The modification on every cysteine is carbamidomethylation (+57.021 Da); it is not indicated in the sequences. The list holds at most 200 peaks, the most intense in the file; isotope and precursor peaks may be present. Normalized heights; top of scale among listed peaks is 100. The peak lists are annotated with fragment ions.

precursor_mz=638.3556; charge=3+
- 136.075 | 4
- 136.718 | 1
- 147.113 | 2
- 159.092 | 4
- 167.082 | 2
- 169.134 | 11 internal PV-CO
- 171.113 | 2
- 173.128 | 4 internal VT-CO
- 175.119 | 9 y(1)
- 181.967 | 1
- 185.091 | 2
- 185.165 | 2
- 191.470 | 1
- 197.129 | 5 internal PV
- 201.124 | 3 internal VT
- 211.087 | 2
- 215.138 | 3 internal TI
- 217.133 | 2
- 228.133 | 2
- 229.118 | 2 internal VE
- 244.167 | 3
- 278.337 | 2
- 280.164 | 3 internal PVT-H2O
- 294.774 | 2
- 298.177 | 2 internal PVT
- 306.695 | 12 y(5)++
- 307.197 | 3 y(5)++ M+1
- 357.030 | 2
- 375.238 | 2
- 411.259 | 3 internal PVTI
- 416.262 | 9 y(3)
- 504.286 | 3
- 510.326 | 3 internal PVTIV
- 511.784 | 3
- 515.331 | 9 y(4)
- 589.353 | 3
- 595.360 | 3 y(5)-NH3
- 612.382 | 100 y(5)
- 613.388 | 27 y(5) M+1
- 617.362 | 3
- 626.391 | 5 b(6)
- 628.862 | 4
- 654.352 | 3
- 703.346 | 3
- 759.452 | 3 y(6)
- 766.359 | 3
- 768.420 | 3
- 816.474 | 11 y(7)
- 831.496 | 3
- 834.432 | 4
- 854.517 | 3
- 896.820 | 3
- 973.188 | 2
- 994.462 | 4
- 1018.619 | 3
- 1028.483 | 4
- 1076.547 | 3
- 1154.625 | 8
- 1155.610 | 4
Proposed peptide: SKPVTIVEENGFPVLQR 0.90
PTMs: none
Mass error: +1.6 ppm
Explained intensity: 68%
Cleavages seen: 7 of 16
Observed mass: 1912.045 Da

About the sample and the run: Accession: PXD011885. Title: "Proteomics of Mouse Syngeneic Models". Sample source (organism): Mus musculus. The proteins had been digested by trypsin. Instrument: Q Exactive, HCD.